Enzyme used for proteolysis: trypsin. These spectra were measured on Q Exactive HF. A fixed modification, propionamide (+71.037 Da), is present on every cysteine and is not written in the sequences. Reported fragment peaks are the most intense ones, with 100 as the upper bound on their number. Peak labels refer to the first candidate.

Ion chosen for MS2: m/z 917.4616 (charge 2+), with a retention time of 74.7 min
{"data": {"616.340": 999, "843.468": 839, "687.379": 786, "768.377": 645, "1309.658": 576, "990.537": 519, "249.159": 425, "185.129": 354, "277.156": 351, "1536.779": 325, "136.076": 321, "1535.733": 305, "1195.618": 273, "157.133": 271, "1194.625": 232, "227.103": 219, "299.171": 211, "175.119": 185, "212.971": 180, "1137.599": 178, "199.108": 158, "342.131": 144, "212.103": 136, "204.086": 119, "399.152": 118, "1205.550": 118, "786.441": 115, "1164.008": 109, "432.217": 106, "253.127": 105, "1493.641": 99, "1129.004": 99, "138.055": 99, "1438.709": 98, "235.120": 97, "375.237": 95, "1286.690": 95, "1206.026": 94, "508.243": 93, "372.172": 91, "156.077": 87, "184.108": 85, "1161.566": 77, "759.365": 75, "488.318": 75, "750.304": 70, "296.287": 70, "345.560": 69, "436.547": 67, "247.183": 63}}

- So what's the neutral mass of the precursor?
  The neutral mass is 1832.909 Da, from (m/z − 1.00728) × 2.

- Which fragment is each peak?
  a2	157.13
y1	175.12
NP-CO internal	184.11
b2	185.13
PE-CO internal	199.11
NP internal	212.10
PE internal	227.10
b3	299.17
PEN[+0.9840] internal	342.13
PEN[+0.9840]G internal	399.15
b5-NH3	508.24
y6	616.34
y7	687.38
y15-H2O 2+	759.37
y15 2+	768.38
y8	786.44
y9	843.47
y10	990.54
y11	1137.60
y12	1194.63
y12 iso1	1195.62
y13	1309.66
y14	1438.71
y15	1535.73

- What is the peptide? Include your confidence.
  AINPEN[+0.9840]GFFGVAPGTSVR, almost certain

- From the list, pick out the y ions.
  y1, y6, y7, y8, y9, y10, y11, y12, y13, y14 and y15.

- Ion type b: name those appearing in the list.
  b2 and b3.

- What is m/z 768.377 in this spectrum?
  The annotation at m/z 768.377 is y15 2+, which stands for the last 15 residues (PENGFFGVAPGTSVR), charge 2+.

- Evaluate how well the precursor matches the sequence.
  From the calculated m/z, 917.4601, an error of +1.6 ppm follows.